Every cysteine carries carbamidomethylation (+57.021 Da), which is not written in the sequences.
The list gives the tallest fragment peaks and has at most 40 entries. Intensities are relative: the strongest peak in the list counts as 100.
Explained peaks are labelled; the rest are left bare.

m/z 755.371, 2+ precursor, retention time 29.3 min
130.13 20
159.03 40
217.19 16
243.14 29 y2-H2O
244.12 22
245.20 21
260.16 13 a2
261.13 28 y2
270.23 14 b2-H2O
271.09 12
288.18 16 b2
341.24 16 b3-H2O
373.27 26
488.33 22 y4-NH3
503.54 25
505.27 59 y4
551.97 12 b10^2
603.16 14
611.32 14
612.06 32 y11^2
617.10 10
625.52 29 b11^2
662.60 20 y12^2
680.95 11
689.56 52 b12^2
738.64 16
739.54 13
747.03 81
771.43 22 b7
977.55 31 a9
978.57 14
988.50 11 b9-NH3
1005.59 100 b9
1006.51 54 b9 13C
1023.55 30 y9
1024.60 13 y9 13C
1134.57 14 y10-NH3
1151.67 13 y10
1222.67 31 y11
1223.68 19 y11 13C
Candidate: WTAQGARPHPFQN (very high, 99%)
Theoretical neutral mass: 1508.7273 Da
Intensity explained: 66%
Peptide ends: one end was not made by the enzyme
Order not shown by the fragments: G5-R7, P8-H9

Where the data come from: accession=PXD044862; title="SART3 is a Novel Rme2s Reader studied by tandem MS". The origin of the sample is Homo sapiens. Recorded for this sample: strain: HEK293T; material: cells; extract: GFP-Trap immunoprecipitation. Proteolysis was carried out with trypsin. Fragmentation: HCD; instrument: Orbitrap Fusion. Low-resolution MS/MS; allow 0.5 m/z on fragment masses.